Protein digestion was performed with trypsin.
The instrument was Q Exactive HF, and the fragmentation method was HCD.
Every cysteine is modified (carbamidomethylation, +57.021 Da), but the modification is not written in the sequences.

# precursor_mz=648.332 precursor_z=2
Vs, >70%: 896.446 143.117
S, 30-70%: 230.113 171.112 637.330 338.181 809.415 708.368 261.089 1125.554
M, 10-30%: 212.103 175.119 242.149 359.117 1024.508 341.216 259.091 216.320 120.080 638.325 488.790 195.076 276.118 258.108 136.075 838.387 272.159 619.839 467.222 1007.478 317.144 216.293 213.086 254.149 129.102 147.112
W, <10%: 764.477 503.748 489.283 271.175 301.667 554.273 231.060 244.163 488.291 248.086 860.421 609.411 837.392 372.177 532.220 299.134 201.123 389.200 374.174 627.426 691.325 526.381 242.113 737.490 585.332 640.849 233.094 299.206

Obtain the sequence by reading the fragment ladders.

The neutral mass calculated from the precursor m/z 648.332 and charge 2+ is 1294.649 Da.

y ions, from the C-terminus, starting at water plus a proton (19.018):
y1 175.119: +156.101 = R
y2 338.181: +163.062 = Y
y3 467.222: +129.041 = E
y5 637.330: +170.108 = maybe A + V, or G + L/I; order not shown
y6 708.368: +71.038 = A
y7 809.415: +101.047 = T
y8 896.446: +87.031 = S
y9 1024.508: +128.062 = Q
y10 1125.554: +101.046 = T
MH+ exceeds the last y ion by 170.10, corresponding to maybe A + V, or G + L/I; order not shown

The b ladder begins at 1.007 (a proton) and is read from the N-terminus:
b2 171.112: +170.105 = maybe A + V, or G + L/I; order not shown
b3 272.159: +101.047 = T

These steps get as far as [170.105 Da]TQSTA[170.108 Da]EYR, leaving the gaps open.

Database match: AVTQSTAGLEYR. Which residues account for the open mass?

Gap 170.105 -> AV (170.106)
Gap 170.108 -> GL (170.106)
Its calculated mass is 1294.652 Da, and the precursor gives 1294.649.

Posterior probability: 99%
Matched peaks: y1 at 175.119, y2 at 338.181, y3 at 467.222, y5 at 637.330, y6 at 708.368, y7 at 809.415, y8 at 896.446, y9 at 1024.508, y10 at 1125.554, b2 at 171.112, b3 at 272.159, y9-17 at 1007.478, y9-18(2+) at 503.748, y10-18(2+) at 554.273, b3-18 at 254.149, a2 at 143.117, a3 at 244.163, internal-VT at 201.123, internal-TQ-18 at 212.103, internal-TQ at 230.113, internal-AGL at 242.149, internal-TQS-18 at 299.134, internal-TQS at 317.144, imm Y at 136.075